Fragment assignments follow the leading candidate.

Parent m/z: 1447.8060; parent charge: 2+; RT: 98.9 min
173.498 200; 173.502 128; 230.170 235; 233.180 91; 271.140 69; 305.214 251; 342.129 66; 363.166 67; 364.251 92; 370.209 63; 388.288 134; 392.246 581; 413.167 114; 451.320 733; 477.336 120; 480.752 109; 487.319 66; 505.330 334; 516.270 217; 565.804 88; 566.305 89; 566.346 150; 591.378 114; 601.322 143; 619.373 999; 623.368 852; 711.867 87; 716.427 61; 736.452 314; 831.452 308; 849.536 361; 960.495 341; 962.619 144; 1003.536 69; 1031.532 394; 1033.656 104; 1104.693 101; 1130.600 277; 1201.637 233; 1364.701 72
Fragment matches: int(QAA) 271.140, intact tag 305.214, int(PDE) 342.129, int(AYGA) 363.166, a1 364.251, int(AAVQ) 370.209, b1 392.246, int(PDEA) 413.167, y1 451.320, a2 477.336, b2-H2O 487.319, b2 505.330, y2 566.346, a3 591.378, b3 619.373, y3 623.368, b4 716.427, y4 736.452, b5 831.452, y5 849.536, b6 960.495, y6 962.619, a7 1003.536, b7 1031.532, y7 1033.656, y8 1104.693, b8 1130.600, b9 1201.637, b10 1364.701
Peptide call: [TMTpro]-SINPDEAVAYGAAVQAAILIGDK[TMTpro]
Confidence: 99%
PTMs: a TMTpro tag on the N-terminus and a TMTpro tag on K23 | Chemical formula: C117[13C]14H214N28[15N]4O40 | Calculated mass: 2893.6046 Da | Error: -2.5 ppm | Cleavages seen: 18 of 22

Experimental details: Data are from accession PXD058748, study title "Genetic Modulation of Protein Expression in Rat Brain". organism=Rattus norvegicus. Experimental condition: material: whole brain. Proteins were subjected to digestion with trypsin. MS instrument: Orbitrap Fusion | fragmentation: HCD.